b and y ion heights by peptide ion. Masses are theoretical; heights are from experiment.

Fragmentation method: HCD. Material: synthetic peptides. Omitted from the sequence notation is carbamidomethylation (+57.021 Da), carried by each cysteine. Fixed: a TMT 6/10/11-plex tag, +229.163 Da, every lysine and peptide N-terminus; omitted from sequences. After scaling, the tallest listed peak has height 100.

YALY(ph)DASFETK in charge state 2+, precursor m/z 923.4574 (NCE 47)
376.276	39	y1+
393.234	100	b1+
464.271	74	b2+
477.323	26	y2+
577.355	24	b3+
606.366	9	y3+
753.434	4	y4+
820.384	5	b4+
840.466	3	y5+
911.504	5	y6+
935.411	16	b5+
1006.448	2	b6+

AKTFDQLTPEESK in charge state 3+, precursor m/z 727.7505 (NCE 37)
301.207	2	b1+
329.736	2	b2++
376.276	10	y1+
380.260	3	b3++
409.727	15	y5++
453.794	5	b4++
460.250	3	y6++
463.308	22	y2+
511.308	100	b5++
575.337	70	b6++
592.350	21	y3+
631.879	36	b7++
658.465	2	b2+
682.403	24	b8++
721.393	13	y4+
759.513	1	b3+
795.451	1	b10++
818.446	60	y5+
919.493	10	y6+
1021.608	7	b5+
1032.578	2	y7+
1149.667	4	b6+
1160.636	2	y8+
1262.751	2	b7+
1363.799	2	b8+

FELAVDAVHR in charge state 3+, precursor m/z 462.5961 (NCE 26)
156.593	2	y2++
175.119	8	y1+
206.127	3	y3++
241.645	8	y4++
299.159	16	y5++
312.178	16	y2+
348.693	18	y6++
377.239	3	b1+
384.212	5	y7++
411.246	18	y3+
482.283	30	y4+
506.281	29	b2+
597.310	89	y5+
606.335	1	b9++
619.365	53	b3+
690.402	100	b4+
696.379	27	y6+
767.416	7	y7+
789.471	8	b5+
904.498	10	b6+
975.535	4	b7+
1074.603	2	b8+

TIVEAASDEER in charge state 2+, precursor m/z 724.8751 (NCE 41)
175.119	100	y1+
304.162	81	y2+
331.218	85	b1+
433.204	79	y3+
444.302	61	b2+
543.370	42	b3+
548.231	6	y4+
635.263	7	y5+
672.413	76	b4+
706.300	10	y6+
743.450	44	b5+
777.337	37	y7+
814.487	16	b6+
901.519	5	b7+
906.380	16	y8+
1005.448	23	y9+
1016.546	18	b8+
1118.532	17	y10+
1145.589	3	b9+

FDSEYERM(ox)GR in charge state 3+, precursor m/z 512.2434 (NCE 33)
175.119	19	y1+
232.140	24	y2+
268.142	34	y4++
332.663	3	y5++
377.239	7	b1+
379.176	7	y3+
414.195	60	y6++
492.266	100	b2+
522.232	70	y8++
578.777	12	b7++
579.298	33	b3+
664.320	1	y5+
680.806	6	b9++
708.340	58	b4+
871.404	9	b5+
1000.446	7	b6+

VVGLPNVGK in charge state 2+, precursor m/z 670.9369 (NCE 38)
329.239	70	b1+
372.234	6	y5++
376.276	15	y1+
428.307	34	b2+
433.297	38	y2+
485.328	69	b3+
532.366	15	y3+
598.413	60	b4+
646.409	8	y4+
695.465	1	b5+
743.461	100	y5+
809.508	7	b6+
856.545	6	y6+
908.577	4	b7+
913.567	20	y7+
965.598	2	b8+
1012.635	19	y8+

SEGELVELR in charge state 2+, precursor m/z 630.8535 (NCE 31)
175.119	33	y1+
288.203	86	y2+
317.202	9	b1+
417.246	3	y3+
446.245	21	b2+
503.266	17	b3+
516.314	5	y4+
629.398	15	y5+
632.309	44	b4+
745.393	53	b5+
815.462	27	y7+
844.461	46	b6+
944.505	8	y8+
973.504	100	b7+
1086.588	21	b8+

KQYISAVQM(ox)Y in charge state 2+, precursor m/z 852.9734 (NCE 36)
182.081	7	y1+
329.117	11	y2+
457.175	2	y3+
539.837	97	b5++
575.355	100	b6++
587.428	16	b1+
624.889	45	b7++
688.919	31	b8++
715.487	15	b2+
878.550	18	b3+
991.634	14	b4+
1078.666	19	b5+
1149.703	20	b6+
1248.772	11	b7+
1376.830	3	b8+

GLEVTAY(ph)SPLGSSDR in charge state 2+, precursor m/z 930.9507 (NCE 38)
175.119	96	y1+
287.192	47	b1+
290.146	10	y2+
377.178	11	y3+
400.276	44	b2+
464.210	17	y4+
521.231	37	y5+
529.318	100	b3+
628.387	53	b4+
634.315	5	y6+
729.434	34	b5+
731.368	24	y7+
800.472	33	b6+
818.400	16	y8+
1043.501	18	b7+
1130.533	17	b8+
1132.467	13	y10+
1233.515	22	y11+
1332.583	15	y12+
1340.670	8	b10+
1686.782	12	b14+

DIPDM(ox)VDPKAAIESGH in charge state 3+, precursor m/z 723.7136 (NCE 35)
156.077	100	y1+
213.098	20	y2+
300.130	21	y3+
345.197	36	b1+
429.173	8	y4+
458.281	38	b2+
542.257	3	y5+
569.825	42	y9++
613.294	2	y6+
627.338	2	y10++
670.361	24	b4+
684.331	3	y7+
743.405	3	b9++
778.923	3	b10++
814.442	5	b11++
817.396	4	b5+
870.984	3	b12++
935.505	4	b13++
1007.532	5	b15++
1031.492	9	b7+
1138.642	5	y9+